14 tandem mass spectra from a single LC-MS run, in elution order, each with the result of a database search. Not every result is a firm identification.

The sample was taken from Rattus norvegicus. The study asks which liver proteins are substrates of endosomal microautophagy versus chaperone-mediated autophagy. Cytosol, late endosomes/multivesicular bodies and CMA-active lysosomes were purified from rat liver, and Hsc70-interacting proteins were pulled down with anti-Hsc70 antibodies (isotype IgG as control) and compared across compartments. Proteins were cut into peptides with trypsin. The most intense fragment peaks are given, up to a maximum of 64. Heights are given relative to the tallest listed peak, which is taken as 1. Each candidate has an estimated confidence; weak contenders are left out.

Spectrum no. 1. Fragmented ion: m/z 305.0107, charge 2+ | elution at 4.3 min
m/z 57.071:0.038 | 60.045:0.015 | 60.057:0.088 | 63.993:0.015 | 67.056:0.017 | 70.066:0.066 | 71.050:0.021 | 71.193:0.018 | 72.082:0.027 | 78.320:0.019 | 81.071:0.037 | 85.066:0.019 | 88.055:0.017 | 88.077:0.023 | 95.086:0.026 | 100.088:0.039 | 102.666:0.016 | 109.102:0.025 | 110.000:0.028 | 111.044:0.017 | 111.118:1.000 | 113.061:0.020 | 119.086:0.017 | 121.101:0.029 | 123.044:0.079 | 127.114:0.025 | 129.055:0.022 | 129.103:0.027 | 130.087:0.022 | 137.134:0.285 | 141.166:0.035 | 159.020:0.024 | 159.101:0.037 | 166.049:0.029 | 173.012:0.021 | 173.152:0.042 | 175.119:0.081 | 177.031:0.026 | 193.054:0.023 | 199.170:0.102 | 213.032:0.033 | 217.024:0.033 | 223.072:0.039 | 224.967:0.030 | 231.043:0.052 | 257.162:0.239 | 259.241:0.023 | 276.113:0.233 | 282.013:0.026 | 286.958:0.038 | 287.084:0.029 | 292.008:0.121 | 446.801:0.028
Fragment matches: none
Rank 1: unassigned
Observed mass: 608.007 Da

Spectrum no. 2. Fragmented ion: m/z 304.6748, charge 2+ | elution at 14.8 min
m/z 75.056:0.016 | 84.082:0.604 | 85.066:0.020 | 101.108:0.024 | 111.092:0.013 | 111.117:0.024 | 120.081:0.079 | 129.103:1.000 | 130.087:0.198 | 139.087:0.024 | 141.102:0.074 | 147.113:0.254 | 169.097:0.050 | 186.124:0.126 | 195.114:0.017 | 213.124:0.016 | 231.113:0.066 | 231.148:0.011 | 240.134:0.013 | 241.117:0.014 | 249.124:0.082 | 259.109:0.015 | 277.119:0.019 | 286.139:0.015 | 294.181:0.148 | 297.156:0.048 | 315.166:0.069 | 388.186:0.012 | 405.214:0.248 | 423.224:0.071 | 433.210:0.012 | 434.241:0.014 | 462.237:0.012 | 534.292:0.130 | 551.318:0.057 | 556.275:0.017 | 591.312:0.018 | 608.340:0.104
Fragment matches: none
Rank 1: unknown
Observed mass: 607.335 Da

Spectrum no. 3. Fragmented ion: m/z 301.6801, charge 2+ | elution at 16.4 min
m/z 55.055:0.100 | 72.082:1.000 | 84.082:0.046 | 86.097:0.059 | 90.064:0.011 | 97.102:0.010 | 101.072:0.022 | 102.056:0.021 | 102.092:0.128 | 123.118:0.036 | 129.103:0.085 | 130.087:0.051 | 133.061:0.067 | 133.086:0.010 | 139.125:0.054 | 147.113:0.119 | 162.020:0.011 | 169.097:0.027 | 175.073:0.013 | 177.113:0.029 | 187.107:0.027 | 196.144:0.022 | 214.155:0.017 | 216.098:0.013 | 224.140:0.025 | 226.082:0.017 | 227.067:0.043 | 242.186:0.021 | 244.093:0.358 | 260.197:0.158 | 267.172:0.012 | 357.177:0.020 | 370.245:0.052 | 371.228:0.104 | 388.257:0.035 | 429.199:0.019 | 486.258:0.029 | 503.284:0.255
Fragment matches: none
Rank 1: none found
Observed mass: 601.346 Da

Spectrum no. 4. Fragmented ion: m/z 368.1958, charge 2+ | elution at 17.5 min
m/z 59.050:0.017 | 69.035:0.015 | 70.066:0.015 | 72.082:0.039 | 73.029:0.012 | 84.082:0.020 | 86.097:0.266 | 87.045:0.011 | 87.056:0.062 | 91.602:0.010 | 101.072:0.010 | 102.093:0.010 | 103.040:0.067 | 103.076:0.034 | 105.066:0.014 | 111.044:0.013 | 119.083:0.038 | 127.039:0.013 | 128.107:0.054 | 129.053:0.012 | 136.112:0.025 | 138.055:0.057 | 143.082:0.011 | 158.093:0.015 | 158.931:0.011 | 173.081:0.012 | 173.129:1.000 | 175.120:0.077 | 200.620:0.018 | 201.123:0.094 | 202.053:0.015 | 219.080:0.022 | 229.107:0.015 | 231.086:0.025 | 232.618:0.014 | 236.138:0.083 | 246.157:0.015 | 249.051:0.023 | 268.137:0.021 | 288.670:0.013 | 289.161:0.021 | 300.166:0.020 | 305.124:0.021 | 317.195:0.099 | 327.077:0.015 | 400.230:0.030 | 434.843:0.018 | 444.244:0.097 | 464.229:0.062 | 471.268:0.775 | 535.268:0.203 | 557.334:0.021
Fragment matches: 175.12 [y1 +R] | 246.16 [y2 +A] | 317.20 [y3 +A] | 464.23 [y4 +M(ox)] | 232.62 [y4(2+)] | 535.27 [y5 +A] | 268.14 [y5(2+)] | 201.12 [b2 +SI] | 158.09 [y1-17] | 300.17 [y3-17] | 400.23 [y4-64] | 200.62 [y4-64(2+)] | 471.27 [y5-64] | 236.14 [y5-64(2+)] | 173.13 [a2] | 143.08 [int. AA] | 219.08 [int. AM(ox)] | 86.10 [imm L/I]
Rank 1: SIAM(ox)AAR
ID confidence: secure
Could also be: none
Modifications: oxidation on M4
Observed mass: 734.377 Da

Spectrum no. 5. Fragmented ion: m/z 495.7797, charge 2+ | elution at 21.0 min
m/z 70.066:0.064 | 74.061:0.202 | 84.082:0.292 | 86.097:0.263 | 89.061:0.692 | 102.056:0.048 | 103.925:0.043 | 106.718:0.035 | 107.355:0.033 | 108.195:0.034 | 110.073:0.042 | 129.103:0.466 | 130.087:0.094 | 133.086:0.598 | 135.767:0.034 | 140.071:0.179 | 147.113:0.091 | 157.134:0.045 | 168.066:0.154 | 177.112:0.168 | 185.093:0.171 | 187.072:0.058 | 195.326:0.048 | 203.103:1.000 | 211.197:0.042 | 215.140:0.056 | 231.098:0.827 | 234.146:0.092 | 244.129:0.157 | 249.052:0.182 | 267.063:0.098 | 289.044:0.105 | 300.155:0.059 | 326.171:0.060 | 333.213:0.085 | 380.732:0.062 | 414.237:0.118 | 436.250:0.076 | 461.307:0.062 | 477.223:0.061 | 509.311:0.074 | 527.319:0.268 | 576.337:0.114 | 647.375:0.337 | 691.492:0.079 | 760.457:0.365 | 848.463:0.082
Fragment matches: 147.11 [y1 +K] | 234.15 [y2 +S] | 333.21 [y3 +V] | 461.31 [y4 +K] | 576.34 [y5 +D] | 647.38 [y6 +A] | 760.46 [y7 +L] | 380.73 [y7(2+)] | 231.10 [b2 +TE] | 129.10 [y1-18] | 130.09 [y1-17] | 436.25 [y8-18(2+)] | 326.17 [b3-18] | 74.06 [a1] | 203.10 [a2] | 187.07 [int. AD] | 244.13 [int. DK] | 300.16 [int. LAD] | 414.24 [int. ADKV] | 84.08 [imm K-17] | 86.10 [imm L/I] | 102.06 [imm E]
Rank 1: TELADKVSK
ID confidence: secure
Could also be: none
Modifications: none
Observed mass: 989.545 Da

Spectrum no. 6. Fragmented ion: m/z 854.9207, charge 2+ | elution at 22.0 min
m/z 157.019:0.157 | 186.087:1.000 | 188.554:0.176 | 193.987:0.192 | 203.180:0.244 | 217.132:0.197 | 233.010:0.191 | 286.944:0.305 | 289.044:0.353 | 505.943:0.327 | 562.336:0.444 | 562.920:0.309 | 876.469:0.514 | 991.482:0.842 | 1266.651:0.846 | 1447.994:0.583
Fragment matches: 562.34 [y5] | 876.47 [y8 +QAD] | 991.48 [y9 +D] | 1266.65 [y11 +FK] | 186.09 [b2 +NA]
Rank 1: NAEQFKDQADKASTR
ID confidence: probable
Could also be: none
Modifications: none
Observed mass: 1707.827 Da

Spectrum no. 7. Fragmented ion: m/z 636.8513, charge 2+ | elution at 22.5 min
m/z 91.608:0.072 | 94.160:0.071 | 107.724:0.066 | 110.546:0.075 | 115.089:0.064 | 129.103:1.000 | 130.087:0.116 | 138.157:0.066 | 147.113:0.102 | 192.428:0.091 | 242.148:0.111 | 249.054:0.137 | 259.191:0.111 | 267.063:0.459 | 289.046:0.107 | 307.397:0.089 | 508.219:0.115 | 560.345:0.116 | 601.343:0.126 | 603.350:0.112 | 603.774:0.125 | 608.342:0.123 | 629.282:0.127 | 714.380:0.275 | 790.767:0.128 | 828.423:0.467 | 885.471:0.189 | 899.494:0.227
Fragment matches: none
Rank 1: no confident match
Observed mass: 1271.688 Da

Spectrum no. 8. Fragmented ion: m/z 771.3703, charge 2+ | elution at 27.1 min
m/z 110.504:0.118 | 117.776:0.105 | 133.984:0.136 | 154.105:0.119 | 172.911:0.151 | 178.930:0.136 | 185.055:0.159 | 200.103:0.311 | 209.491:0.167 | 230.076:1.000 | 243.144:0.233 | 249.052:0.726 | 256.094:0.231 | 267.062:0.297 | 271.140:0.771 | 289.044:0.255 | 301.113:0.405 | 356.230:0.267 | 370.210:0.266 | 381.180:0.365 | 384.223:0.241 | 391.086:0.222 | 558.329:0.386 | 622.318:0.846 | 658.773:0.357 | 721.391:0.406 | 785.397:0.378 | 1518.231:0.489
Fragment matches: 381.18 [y3 +M(ox)SK] | 622.32 [y5 +LQ] | 230.08 [b2 +DN] | 301.11 [b3 +A]
Rank 1: DNAQNTLYLQM(ox)SK
ID confidence: probable
Could also be: none
Modifications: oxidation on M11
Observed mass: 1540.726 Da

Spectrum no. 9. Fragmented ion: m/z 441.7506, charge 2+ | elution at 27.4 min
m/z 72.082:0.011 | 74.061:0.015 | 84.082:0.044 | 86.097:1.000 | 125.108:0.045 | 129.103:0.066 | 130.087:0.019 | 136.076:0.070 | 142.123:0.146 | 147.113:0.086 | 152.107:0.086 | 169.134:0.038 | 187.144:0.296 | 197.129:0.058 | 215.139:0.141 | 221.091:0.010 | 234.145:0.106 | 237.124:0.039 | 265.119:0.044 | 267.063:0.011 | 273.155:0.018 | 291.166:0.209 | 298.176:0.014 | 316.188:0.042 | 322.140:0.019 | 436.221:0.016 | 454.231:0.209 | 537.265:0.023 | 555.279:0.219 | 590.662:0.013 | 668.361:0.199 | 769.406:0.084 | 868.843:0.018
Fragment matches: 147.11 [y1 +K] | 234.15 [y2 +S] | 291.17 [y3 +G] | 454.23 [y4 +Y] | 555.28 [y5 +T] | 668.36 [y6 +I] | 769.41 [y7 +T] | 215.14 [b2 +LT] | 129.10 [y1-18] | 130.09 [y1-17] | 273.16 [y3-18] | 436.22 [y4-18] | 537.27 [y5-18] | 197.13 [b2-18] | 187.14 [a2] | 221.09 [int. YG] | 237.12 [int. TY-28] | 265.12 [int. TY] | 298.18 [int. TIT-18] | 316.19 [int. TIT] | 322.14 [int. TYG] | 74.06 [imm T] | 84.08 [imm K-17] | 86.10 [imm L/I] | 136.08 [imm Y]
Rank 1: LTITYGSK
ID confidence: secure
Could also be: none
Modifications: none
Observed mass: 881.487 Da

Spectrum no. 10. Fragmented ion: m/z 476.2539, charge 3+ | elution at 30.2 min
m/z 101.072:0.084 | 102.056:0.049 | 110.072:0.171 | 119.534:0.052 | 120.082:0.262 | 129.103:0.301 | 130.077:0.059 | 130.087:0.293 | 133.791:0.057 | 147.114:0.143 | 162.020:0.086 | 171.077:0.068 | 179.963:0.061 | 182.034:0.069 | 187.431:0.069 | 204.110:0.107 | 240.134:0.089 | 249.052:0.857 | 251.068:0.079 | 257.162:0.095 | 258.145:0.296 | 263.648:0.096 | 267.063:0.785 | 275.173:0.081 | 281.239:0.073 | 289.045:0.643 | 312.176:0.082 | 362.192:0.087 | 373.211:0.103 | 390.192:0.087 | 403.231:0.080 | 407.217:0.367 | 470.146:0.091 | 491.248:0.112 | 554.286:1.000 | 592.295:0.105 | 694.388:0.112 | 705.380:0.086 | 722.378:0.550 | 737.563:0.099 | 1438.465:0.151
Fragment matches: 147.11 [y1 +K] | 275.17 [y2 +Q] | 491.25 [y4 +SE] | 592.30 [y5 +T] | 705.38 [y6 +L] | 407.22 [b3 +(ac)-AHR] | 204.11 [b3(2+)] | 554.29 [b4 +F] | 722.38 [b6 +PA] | 129.10 [y1-18] | 130.09 [y1-17] | 257.16 [y2-18] | 258.15 [y2-17] | 390.19 [b3-17] | 373.21 [int. ALTS] | 101.07 [imm Q] | 102.06 [imm E] | 110.07 [imm H] | 120.08 [imm F]
Rank 1: (ac)-AHRFPALTSEQK
ID confidence: secure
Could also be: none
Modifications: acetylation on the N-terminus
Observed mass: 1425.740 Da

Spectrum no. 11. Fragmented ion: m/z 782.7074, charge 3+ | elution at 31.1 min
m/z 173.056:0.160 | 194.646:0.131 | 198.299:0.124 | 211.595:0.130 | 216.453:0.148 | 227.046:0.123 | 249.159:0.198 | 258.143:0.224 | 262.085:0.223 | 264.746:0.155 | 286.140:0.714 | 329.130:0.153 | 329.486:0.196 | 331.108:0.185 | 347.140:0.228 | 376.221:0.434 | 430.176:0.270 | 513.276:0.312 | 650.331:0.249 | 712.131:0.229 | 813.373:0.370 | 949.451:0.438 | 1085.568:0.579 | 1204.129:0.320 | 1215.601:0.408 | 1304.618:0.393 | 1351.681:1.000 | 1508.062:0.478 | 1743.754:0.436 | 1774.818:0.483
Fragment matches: 376.22 [y3 +TQK] | 513.28 [y4 +H] | 650.33 [y5 +H] | 1085.57 [y9] | 1351.68 [y11 +HE] | 949.45 [y16(2+)] | 173.06 [b2 +GD] | 286.14 [b3 +I] | 258.14 [a3] | 262.09 [int. TC(cam)] | 329.13 [int. C(cam)SV-18] | 347.14 [int. C(cam)SV]
Rank 1: GDIYTC(cam)SVVHEALHNHHTQK
ID confidence: probable
Could also be: none
Modifications: carbamidomethylation on C6
Observed mass: 2345.100 Da

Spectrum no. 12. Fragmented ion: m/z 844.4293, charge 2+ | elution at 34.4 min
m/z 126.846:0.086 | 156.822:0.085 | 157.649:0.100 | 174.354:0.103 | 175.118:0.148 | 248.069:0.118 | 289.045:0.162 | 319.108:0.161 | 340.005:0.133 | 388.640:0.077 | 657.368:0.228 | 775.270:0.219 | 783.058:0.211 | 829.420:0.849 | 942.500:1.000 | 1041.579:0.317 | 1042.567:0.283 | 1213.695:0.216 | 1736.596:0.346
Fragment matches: 175.12 [y1 +R] | 657.37 [y6] | 829.42 [y8 +GD] | 942.50 [y9 +L] | 1041.58 [y10 +V] | 248.07 [b2 +SC(cam)] | 319.11 [b3 +A]
Rank 1: SC(cam)ASQLVLGDNSPALR
ID confidence: probable
Could also be: none
Modifications: carbamidomethylation on C2
Observed mass: 1686.844 Da

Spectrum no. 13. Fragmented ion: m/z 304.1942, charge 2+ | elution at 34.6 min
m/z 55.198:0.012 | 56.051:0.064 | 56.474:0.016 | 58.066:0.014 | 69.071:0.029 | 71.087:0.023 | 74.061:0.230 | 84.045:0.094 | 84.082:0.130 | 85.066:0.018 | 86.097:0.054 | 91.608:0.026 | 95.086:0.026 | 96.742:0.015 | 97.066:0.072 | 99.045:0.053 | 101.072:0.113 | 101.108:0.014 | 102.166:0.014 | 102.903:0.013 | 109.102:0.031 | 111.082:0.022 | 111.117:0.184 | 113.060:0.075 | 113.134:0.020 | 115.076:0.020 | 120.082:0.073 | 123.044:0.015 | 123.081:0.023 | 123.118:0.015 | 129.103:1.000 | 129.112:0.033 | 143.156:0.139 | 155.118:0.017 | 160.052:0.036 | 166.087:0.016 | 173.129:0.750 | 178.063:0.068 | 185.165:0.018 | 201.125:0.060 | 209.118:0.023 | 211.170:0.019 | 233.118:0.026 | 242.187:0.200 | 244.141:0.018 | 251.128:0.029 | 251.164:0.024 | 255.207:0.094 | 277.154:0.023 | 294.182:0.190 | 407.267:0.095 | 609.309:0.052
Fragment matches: none
Rank 1: none found
Observed mass: 606.374 Da

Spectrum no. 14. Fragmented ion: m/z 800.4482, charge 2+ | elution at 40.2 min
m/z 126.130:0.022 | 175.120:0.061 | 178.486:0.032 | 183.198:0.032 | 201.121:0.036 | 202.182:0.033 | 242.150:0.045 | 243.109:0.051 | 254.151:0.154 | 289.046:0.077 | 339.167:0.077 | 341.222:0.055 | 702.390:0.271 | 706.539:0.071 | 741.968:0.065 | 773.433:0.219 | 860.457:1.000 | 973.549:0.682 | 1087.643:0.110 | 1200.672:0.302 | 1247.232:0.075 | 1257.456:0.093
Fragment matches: 175.12 [y1 +R] | 702.39 [y6] | 773.43 [y7 +A] | 860.46 [y8 +S] | 973.55 [y9 +L] | 1200.67 [y11 +NL] | 254.15 [b3-18] | 242.15 [int. LQ] | 243.11 [int. QN] | 341.22 [int. NLL]
Rank 1: ASLQNLLSASQAQLR
ID confidence: probable
Could also be: none
Modifications: none
Observed mass: 1598.882 Da